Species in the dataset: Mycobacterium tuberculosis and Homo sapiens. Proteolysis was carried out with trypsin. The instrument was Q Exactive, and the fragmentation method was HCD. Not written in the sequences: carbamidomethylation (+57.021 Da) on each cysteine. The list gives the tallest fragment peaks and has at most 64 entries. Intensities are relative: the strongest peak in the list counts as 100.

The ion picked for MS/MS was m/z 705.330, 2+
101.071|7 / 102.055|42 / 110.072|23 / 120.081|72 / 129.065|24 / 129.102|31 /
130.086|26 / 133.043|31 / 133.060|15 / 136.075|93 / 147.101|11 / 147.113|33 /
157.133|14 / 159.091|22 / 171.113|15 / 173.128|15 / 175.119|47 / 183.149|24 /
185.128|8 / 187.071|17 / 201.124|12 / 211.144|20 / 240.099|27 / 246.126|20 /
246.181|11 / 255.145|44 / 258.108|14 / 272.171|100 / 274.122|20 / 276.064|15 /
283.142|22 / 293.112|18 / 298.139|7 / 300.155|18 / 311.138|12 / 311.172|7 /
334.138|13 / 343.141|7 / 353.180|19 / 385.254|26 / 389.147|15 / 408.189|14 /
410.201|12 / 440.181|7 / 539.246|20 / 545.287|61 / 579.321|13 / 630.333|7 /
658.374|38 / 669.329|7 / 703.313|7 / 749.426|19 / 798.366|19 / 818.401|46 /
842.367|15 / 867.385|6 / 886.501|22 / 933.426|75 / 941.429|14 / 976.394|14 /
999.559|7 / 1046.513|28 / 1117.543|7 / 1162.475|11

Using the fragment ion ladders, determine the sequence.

In neutral form, the 2+ precursor at m/z 705.330 has a mass of 1408.645 Da.

From a start of water plus a proton (19.018), the y ions read from the C-terminal end:
y1 175.119: +156.101 = R
y2 272.171: +97.052 = P
y3 385.254: +113.083 = L/I
y4 545.287: +160.033 = C(+57.02)
y5 658.374: +113.087 = L/I
y6 818.401: +160.027 = C(+57.02)
y7 933.426: +115.025 = D
y8 1046.513: +113.087 = L/I
y9 1117.543: +71.030 = A
Subtracting the last y ion from MH+: 292.11 = a gap that fits E + Y (order open)

That gives [gap 292.11]ALDCLCLPR; these steps do not settle the rest. L stands for leucine or isoleucine, which have the same mass.

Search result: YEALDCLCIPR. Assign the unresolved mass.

The gap of 292.11 is YE, calculated 292.106.
Calculated mass 1408.648 Da; observed 1408.645 Da.

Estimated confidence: 99%
Peaks accounted for: 272.171 y2, 136.075 Y immonium, 933.426 y7, 545.287 y4, 175.119 y1, 818.401 y6, 255.145 y2-NH3, 102.055 E immonium, 658.374 y5, 133.043 C(cam) immonium, 1046.513 y8, 385.254 y3, 300.155 int ALD, 293.112 b2, 389.147 int LDC, 1117.543 y9